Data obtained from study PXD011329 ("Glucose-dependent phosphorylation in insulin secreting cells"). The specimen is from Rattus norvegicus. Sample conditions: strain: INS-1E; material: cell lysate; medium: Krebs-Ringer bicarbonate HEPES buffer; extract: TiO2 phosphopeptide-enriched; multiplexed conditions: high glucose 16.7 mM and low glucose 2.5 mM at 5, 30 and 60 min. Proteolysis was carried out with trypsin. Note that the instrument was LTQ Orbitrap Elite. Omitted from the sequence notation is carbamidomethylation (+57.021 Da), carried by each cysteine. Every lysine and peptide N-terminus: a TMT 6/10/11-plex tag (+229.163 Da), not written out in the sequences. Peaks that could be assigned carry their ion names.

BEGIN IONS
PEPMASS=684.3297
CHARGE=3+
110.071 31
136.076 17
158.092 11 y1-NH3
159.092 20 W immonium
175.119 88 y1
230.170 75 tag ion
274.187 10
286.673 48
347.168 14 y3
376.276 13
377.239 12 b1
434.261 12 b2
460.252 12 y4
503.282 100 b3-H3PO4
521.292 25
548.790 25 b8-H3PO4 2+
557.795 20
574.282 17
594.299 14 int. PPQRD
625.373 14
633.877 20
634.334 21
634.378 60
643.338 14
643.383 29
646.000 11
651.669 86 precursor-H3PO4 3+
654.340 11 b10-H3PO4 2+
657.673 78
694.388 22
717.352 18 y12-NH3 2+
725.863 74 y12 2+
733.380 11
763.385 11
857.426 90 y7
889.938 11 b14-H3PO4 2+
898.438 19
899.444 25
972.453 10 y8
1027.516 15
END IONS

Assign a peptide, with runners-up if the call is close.
FGS(ph)PPQRDPNWIGDR
Estimated confidence: 99%

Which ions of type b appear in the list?
b1 and b2.

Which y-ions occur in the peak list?
y1, y3, y4, y7, y8 and y12.

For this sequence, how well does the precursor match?
Error in ppm: +2.3 (calculated m/z 684.3281).

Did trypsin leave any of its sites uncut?
Total missed: 1 (after R7).